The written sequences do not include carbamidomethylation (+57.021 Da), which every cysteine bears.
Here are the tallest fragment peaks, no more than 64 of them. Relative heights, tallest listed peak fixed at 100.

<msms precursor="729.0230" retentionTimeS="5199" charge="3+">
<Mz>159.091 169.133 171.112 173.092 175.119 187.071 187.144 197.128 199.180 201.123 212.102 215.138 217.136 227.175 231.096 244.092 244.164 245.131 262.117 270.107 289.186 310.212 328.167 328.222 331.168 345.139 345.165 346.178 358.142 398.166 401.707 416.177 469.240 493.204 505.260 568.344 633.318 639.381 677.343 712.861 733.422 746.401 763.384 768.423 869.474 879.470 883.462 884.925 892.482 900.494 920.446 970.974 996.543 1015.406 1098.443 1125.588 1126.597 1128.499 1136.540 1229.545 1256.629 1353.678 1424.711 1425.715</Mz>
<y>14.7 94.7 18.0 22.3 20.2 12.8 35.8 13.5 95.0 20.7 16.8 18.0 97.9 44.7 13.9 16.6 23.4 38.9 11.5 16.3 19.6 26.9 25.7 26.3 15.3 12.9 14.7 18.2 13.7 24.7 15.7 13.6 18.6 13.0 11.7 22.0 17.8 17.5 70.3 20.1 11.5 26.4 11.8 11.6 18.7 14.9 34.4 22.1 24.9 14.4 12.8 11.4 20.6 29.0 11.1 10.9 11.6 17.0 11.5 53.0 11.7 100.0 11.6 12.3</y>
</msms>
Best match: LMTAGGETAPMEIHLQTDAAK (99%)
Modifications: none | Mass error: -3.8 ppm | Bonds covered: 14 of 20 | Source protein: Heat shock protein 75 kDa, mitochondrial (TRAP1, A0A671Y389) | Protein's organism: Sparus aurata | Order not shown by the fragments: L1-M2, G5-E7, T17-D18, A19-K21
Assignments:
- 201.123: y2-NH3
- 217.136: a2
- 244.092: internal GGE
- 245.131: b2
- 289.186: y3
- 328.167: b3-H2O
- 345.139: internal QTD
- 346.178: b3
- 358.142: internal PME
- 416.177: internal QTDA
- 505.260: y5
- 633.318: y6
- 677.343: y12++
- 712.861: y13++
- 746.401: y7
- 763.384: y14++
- 883.462: y8
- 884.925: y17++
- 920.446: y18++
- 970.974: y19++
- 996.543: y9
- 1125.588: y10
- 1126.597: y10 isotope
- 1256.629: y11
- 1353.678: y12
- 1424.711: y13
- 1425.715: y13 isotope

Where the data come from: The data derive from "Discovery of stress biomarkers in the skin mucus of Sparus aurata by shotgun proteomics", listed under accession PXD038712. Sample organism: Sparus aurata. Sample conditions: material: skin mucus; treatment: repeated net-handling. Digest: trypsin. Source instrument: Q Exactive.